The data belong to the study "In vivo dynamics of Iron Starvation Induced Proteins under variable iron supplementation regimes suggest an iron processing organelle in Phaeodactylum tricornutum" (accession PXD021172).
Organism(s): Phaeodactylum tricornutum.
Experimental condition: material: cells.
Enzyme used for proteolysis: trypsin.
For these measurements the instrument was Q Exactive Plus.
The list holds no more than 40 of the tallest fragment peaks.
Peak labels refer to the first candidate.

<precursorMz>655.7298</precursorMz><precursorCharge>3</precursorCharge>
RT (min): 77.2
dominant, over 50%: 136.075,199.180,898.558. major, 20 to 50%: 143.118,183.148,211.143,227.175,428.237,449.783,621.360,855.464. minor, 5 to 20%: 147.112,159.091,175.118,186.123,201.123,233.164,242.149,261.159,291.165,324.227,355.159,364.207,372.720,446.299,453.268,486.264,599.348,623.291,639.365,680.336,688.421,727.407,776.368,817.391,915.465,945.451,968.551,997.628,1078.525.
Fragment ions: y1 at 147.112, y4 at 446.299, y6 at 688.421, y8 at 898.558, y8++ at 449.783, y9 at 997.628, b1 at 186.123, b4 at 486.264, b5 at 599.348, b6 at 727.407, b6++ at 364.207, b7 at 855.464, b7++ at 428.237, b8 at 968.551, internal-PL-CO at 183.148, internal-LL-CO at 199.180, internal-PL at 211.143, internal-LL at 227.175, internal-LQ at 242.149, internal-PLL at 324.227, internal-PLLE at 453.268, internal-PLLESV at 639.365
Proposed peptide: [Carbamidomethyl]-KVSNLQQLVPLLESVIK
How sure: more likely than not, 75%
Also possible: K[Carbamidomethyl]VSNLQQLVPLLESVIK - less likely, 10%
Localization is not certain.
Species: Phaeodactylum tricornutum